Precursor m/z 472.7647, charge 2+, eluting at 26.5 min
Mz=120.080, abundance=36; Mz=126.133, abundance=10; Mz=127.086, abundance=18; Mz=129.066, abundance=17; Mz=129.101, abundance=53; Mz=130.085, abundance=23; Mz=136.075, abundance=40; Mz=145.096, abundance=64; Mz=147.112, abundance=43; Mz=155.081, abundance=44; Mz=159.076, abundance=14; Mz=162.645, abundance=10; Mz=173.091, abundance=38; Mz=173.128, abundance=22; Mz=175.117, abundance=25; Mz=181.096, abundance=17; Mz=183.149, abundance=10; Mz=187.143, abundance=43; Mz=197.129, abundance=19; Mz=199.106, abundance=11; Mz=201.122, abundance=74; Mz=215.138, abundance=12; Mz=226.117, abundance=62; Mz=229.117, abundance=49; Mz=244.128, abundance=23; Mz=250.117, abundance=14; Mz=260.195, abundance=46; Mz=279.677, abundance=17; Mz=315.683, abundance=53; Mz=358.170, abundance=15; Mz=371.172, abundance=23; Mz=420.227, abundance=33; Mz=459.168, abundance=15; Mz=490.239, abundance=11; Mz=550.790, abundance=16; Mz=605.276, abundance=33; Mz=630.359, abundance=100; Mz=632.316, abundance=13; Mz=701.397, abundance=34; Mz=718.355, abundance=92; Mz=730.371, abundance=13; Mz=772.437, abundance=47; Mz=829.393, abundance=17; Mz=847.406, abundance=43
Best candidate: ATAAPIC[+57.0215]IK
Certainty: 99%
Theoretical neutral mass: 943.5161 Da
Mass error: -1.3 ppm
Backbone bonds with an ion: 6 of 8
Protein's organism: Caenorhabditis elegans
Precursor neutral mass: 943.515 Da
Fragment matches: [(129.101, "y1-H2O"), (130.085, "y1-NH3"), (145.096, "a2"), (147.112, "y1"), (155.081, "b2-H2O"), (173.091, "b2"), (226.117, "b3-H2O"), (244.128, "b3"), (260.195, "y2"), (315.683, "y5 2+"), (371.172, "internal PIC[+57.0215]"), (420.227, "y3"), (630.359, "y5"), (701.397, "y6"), (772.437, "y7")]

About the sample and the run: Sampled organism(s): Caenorhabditis elegans. The peptides come from proteins digested with trypsin. Recorded with HCD fragmentation (instrument: Orbitrap Exploris 480).